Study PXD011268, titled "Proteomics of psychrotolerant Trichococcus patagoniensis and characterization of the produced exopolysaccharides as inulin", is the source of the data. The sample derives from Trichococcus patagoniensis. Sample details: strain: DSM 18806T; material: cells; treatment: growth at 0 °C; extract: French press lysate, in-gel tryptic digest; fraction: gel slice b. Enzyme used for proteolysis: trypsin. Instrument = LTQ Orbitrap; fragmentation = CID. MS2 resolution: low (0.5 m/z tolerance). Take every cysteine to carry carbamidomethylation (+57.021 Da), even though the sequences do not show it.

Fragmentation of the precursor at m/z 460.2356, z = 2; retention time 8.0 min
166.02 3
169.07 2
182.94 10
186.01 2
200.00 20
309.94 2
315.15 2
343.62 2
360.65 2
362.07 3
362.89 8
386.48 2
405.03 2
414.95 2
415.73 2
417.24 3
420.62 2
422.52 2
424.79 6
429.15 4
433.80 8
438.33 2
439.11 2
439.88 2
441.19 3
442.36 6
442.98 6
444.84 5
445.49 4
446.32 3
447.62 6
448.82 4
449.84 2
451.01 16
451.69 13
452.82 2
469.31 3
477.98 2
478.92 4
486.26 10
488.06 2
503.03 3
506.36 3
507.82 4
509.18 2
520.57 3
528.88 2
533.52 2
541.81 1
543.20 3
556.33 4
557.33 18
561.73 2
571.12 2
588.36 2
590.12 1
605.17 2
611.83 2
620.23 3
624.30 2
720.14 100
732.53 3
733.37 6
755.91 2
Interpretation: AQYAGNPAK
Certainty: near certain
Mods: none; Precursor mass error: +0.8 ppm; Explained intensity: 51%; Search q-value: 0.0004; Species: Trichococcus patagoniensis; Precursor neutral mass: 918.457 Da; Order taken from the database: A1-Q2, P7-K9
Annotation: 182.94 is b2-NH3, 200.00 is b2, 315.15 is y3, 429.15 is y4, 451.01 is precursor-H2O++, 486.26 is y5, 557.33 is y6, 605.17 is b6, 720.14 is y7